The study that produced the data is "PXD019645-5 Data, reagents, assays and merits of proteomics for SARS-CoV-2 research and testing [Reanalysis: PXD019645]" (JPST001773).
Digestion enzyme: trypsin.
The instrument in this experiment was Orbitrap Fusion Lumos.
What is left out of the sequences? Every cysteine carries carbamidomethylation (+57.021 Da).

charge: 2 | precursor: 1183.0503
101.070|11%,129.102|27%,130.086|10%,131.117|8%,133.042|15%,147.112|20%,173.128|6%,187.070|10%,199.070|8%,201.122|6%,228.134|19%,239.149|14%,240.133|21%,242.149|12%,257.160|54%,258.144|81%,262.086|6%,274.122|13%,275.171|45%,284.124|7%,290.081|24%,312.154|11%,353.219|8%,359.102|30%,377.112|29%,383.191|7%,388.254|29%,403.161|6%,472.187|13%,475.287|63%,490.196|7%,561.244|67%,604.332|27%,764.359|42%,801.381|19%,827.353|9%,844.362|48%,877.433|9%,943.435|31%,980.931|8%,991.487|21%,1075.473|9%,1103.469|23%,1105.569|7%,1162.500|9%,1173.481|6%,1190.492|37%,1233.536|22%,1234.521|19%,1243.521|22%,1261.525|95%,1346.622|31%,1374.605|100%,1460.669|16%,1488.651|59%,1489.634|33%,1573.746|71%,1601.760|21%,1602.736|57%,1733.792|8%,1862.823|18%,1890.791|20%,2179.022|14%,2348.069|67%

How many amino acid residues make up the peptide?
It contains 21 residues.

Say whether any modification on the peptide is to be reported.
No modification to report.

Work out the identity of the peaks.
b13 1374.605, b12 1261.525, y2-NH3 258.144, a15 1573.746, b5 561.244, y4 475.287, b14 1488.651, y2-H2O 257.160, b8 844.362, y2 275.171, y6 764.359, b11 1190.492, b9 943.435, a13 1346.622, int CES-H2O 359.102, int CES 377.112, y3 388.254, y5 604.332, y1-H2O 129.102, int CE 290.081, b10 1103.469, b12-H2O 1243.521, a12 1233.536, y8 991.487, b15 1601.760, b17 1890.791, y1 147.112, b15++ 801.381, int LN 228.134, a17 1862.823, a14 1460.669, Imm-C(cam) 133.042, y19 2179.022, int LC 274.122, int LQ 242.149, Imm-Q 101.070, b2 187.070, y1-NH3 130.086, a11 1162.500, y7 877.433, int LCES 490.196, int PGEV 383.191, int PGE 284.124, int LCE 403.161, int SL 201.122, b11-NH3 1173.481, int CE-CO 262.086, int SL-CO 173.128

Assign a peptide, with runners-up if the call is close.
GEMSRPGEVCSALNLCESLQK, 99%

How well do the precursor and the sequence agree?
Error -0.5 ppm vs. calculated m/z 1183.0509.

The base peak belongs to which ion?
For m/z 1374.605, the assignment is b13: the first 13 residues (GEMSRPGEVCSAL), charge 1+.

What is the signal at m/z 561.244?
m/z 561.244 is due to b5, that is, the first 5 residues (GEMSR), charge 1+.

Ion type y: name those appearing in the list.
y1, y2, y3, y4, y5, y6, y7, y8 and y19.